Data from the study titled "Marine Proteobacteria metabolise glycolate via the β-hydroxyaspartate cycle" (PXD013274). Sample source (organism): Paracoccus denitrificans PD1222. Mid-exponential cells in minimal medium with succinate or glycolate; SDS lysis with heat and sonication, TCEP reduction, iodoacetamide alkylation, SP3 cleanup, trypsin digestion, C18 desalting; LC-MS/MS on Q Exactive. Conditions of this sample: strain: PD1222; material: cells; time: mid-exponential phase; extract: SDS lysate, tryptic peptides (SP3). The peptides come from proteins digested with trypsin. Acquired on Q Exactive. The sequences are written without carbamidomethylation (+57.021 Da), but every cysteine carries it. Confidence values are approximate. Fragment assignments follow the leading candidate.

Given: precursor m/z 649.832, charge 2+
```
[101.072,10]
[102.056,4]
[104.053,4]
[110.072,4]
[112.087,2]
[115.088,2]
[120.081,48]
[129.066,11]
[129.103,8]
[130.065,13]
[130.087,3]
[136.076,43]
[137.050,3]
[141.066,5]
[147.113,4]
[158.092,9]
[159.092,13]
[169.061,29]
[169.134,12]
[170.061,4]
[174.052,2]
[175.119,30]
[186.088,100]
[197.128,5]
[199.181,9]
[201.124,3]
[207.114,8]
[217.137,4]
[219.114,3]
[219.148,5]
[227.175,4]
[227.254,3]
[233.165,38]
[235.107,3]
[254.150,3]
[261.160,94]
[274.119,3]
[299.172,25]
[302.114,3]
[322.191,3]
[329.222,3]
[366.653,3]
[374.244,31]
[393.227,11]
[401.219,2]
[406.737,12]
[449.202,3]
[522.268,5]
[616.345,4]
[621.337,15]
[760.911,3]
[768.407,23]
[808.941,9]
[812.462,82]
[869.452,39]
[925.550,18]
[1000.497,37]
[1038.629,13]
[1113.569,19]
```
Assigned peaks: 175.119: y(1), 322.191: y(2), 393.227: y(3), 522.268: y(4), 621.337: y(5), 768.407: y(6), 869.452: y(7), 1000.497: y(8), 1113.569: y(9), 186.088: b(2), 299.172: b(3), 169.061: b(2)-NH3, 158.092: a(2), 219.114: int(AF), 101.072: imm(Q), 102.056: imm(E), 104.053: imm(M), 112.087: imm(R-NH3), 120.081: imm(F)
Match: GQLMTFVEAFR
Match probability: 0.99
Theoretical neutral mass: 1297.6489 Da
Share of listed intensity explained: 46%
Cleavages seen: 9 of 10
Protein match: Peptidase M20 (Pden_1823, A1B326)
Protein positions: 130-140
Taxon: Paracoccus denitrificans
Measured neutral mass: 1297.649 Da
Further peaks fit a co-eluting peptide: IFILPVEQAIR (2+), giving 261.160: b(2), 374.244: b(3), 616.345: y(5), 812.462: y(7), 925.550: y(8), 1038.629: y(9)